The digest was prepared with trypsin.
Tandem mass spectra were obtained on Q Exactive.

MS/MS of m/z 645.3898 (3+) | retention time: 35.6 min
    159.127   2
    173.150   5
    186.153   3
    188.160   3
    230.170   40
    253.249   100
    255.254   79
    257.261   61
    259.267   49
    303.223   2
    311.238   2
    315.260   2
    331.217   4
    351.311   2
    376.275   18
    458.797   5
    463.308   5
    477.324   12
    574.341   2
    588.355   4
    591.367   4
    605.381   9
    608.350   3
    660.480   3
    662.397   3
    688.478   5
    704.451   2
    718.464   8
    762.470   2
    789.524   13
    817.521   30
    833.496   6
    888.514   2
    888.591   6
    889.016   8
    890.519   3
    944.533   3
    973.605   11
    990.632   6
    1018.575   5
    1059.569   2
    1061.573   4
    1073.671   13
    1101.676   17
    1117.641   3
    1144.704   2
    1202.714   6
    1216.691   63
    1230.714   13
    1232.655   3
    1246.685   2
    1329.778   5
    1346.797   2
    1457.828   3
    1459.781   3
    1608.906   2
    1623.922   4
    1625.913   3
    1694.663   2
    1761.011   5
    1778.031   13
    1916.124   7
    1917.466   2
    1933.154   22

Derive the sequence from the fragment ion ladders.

For the precursor at m/z 645.3898 in charge state 3+, the neutral mass is 1933.148 Da.

We read the y series from the C-terminus, starting from water plus a proton (19.018):
y1 376.275: +357.257 = K(+229.16)
y2 463.308: +87.033 = S
y3 591.367: +128.059 = Q
y4 704.451: +113.084 = L/I
y5 833.496: +129.045 = E
y7 1018.575: +185.079 = maybe A + N, or G + Q; order not shown
y8 1117.641: +99.066 = V
y9 1246.685: +129.044 = E
MH+ exceeds the last y ion by 687.47, corresponding to maybe K(+229.16) + T, after taking off the terminal +229.16; order not shown

b series, N-terminal end first, starting from the mass of a proton (1.007):
b1 331.217: +330.210 = T with the terminal +229.16
b2 688.478: +357.261 = K(+229.16)
b3 817.521: +129.043 = E
b 973.605: +156.084 = maybe R, or G + V; order not shown
b 1101.676: +128.071 = Q
b 1230.714: +129.038 = E

Between the cleavages of b 973.605 and y 1018.575, by the precursor mass: 57.02 = G

Matched peptide: [+229.1629]-TK[+229.1629]EVGQEIQSK[+229.1629]. Calculated mass: 1933.145 Da. These steps cannot tell L from I.

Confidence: 99%
Assignments: whole tag (230.170), a1+ (303.223), b1+ (331.217), y1+ (376.275), b4++ (458.797), y2+ (463.308), y3-NH3+ (574.341), y3+ (591.367), a2+ (660.480), b2+ (688.478), y4+ (704.451), a3+ (789.524), b3+ (817.521), y5+ (833.496), y6-NH3+ (944.533), b5+ (973.605), y7+ (1018.575), a6+ (1073.671), b6+ (1101.676), y8+ (1117.641), a7+ (1202.714), b7+ (1230.714), y9+ (1246.685)